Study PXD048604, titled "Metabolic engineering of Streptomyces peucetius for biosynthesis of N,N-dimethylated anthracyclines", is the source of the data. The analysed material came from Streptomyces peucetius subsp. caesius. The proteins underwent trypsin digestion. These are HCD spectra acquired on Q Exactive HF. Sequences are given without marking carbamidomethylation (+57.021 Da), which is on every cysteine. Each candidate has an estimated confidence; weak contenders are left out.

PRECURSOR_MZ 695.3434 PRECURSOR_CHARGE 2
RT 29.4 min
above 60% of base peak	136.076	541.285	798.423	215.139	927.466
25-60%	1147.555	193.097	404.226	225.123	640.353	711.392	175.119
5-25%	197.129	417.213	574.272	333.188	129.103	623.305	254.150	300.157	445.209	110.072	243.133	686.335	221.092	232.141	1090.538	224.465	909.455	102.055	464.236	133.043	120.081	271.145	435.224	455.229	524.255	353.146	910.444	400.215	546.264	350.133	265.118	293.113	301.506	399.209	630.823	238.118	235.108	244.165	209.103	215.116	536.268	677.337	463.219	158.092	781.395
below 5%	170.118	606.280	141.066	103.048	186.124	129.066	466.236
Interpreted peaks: y1+ at 175.119 | y2+ at 232.141 | y3+ at 333.188 | y4+ at 404.226 | y5+ at 541.285 | y6+ at 640.353 | y7+ at 711.392 | y8+ at 798.423 | y9+ at 927.466 | y9++ at 464.236 | y10+ at 1090.538 | y11+ at 1147.555 | y12++ at 630.823 | b2+ at 243.133 | b3+ at 300.157 | b4+ at 463.219 | y1-NH3+ at 158.092 | y2-NH3+ at 215.116 | y5-NH3+ at 524.255 | y8-NH3+ at 781.395 | y9-H2O+ at 909.455 | y9-NH3+ at 910.444 | y9-H2O++ at 455.229 | b2-H2O+ at 225.123 | b4-H2O+ at 445.209 | a1+ at 102.055 | a2+ at 215.139 | a4+ at 435.224 | precursor-H2O++ at 686.335 | GY-CO internal at 193.097 | HA internal at 209.103 | GY internal at 221.092 | YE-CO internal at 265.118 | YE internal at 293.113 | GYE internal at 350.133 | immonium H at 110.072 | immonium Y at 136.076
Candidate: ELGYESAVHATGR - 99%
Precursor mass error: +2.7 ppm | Share of listed intensity explained: 78% | Observed mass: 1388.672 Da